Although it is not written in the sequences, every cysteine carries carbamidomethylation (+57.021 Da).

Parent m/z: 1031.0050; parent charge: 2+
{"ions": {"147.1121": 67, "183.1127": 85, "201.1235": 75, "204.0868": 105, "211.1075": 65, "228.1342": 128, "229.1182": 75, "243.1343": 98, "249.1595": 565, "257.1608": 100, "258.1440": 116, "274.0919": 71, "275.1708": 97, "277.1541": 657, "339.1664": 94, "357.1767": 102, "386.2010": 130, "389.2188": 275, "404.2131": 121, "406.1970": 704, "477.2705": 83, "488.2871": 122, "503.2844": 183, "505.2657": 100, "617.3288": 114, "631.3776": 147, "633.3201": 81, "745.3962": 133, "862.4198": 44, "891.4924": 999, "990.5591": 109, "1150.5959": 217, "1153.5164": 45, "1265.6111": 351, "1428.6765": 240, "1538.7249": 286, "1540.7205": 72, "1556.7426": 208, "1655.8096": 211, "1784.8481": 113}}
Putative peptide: YLEVQYDCVPYKVEQK (confidence 0.99)
Elemental formula: C94H141N21O29S
Matched intensity: 94%
Cleavages seen: 13 of 15
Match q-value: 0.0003
Protein match: Adhesion G protein-coupled receptor L1 (ADGRL1, O94910)
Protein's organism: Homo sapiens
Residues whose order the peaks leave open: Y1-L2, P10-Y11
Ions assigned: 147.1121 y1; 275.1708 y2; 404.2131 y3; 503.2844 y4; 631.3776 y5; 891.4924 y7; 990.5591 y8; 1150.5959 y9; 1265.6111 y10; 1428.6765 y11; 1556.7426 y12; 1655.8096 y13; 1784.8481 y14; 277.1541 b2; 406.1970 b3; 505.2657 b4; 633.3201 b5; 257.1608 y2-H2O; 258.1440 y2-NH3; 386.2010 y3-H2O; 1538.7249 y12-H2O; 1540.7205 b12-H2O; 249.1595 a2; 477.2705 a4; 201.1235 internal EV-CO; 211.1075 internal EV-H2O; 228.1342 internal VQ; 229.1182 internal EV; 243.1343 internal LE; 339.1664 internal EVQ-H2O; 357.1767 internal EVQ; 389.2188 internal PYK; 488.2871 internal VPYK; 617.3288 internal PYKVE

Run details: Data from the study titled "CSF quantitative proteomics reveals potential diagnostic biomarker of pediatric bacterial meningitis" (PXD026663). This sample is of Homo sapiens origin. CSF 50 ul, RapigestSF denaturation, DTT reduction, IAM alkylation, overnight trypsin digestion, desalting; nanoLC (EASY-nLC 1000) Q Exactive Plus, 120 min gradient, DDA HCD. Recorded for this sample: material: cerebrospinal fluid. Proteolysis: trypsin. Note that fragments of known charge are reported as if singly charged.